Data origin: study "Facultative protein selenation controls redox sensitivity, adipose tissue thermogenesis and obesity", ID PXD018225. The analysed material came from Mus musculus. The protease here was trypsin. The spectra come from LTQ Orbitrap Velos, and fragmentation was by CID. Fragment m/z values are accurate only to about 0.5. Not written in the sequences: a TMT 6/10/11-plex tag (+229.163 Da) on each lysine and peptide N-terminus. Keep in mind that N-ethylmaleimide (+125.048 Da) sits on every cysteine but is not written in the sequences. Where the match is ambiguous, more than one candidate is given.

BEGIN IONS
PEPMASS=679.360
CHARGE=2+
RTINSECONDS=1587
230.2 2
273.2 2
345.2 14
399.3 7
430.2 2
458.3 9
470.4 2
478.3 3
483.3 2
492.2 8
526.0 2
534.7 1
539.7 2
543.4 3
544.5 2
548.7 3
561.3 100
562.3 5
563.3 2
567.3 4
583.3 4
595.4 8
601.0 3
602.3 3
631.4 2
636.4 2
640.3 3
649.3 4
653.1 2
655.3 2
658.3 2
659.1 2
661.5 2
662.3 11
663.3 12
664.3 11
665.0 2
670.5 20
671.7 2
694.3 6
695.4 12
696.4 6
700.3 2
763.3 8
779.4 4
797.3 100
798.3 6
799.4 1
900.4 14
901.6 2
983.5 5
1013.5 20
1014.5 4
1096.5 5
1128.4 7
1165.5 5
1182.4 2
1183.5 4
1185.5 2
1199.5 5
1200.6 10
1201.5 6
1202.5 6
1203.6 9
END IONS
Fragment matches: y4+ 561.3, y6+ +SD 763.3, y7+ +H 900.4, y8+ +L 1013.5, b1+ +D 345.2, b2+ +L 458.3, b3+ +H 595.4, b5+ +SD 797.3, b6+ +W 983.5, b7+ +L 1096.5, b8+ +S 1183.5, y4-H2O+ 543.4, y5-H2O+ 658.3, b5-H2O+ 779.4, b8-H2O+ 1165.5, a3+ 567.3, precursor-H2O++ 670.5, y4+ M+1 562.3, b5+ M+1 798.3, y7+ M+1 901.6, y8+ M+1 1014.5
Matches: {"DLHSDWLSR": "99%"}
PTMs: only the fixed ones
Calculated monoisotopic mass: 1356.6989 Da
Intensity explained: 66%
Bond coverage: 7 of 8
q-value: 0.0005
Precursor neutral mass: 1356.705 Da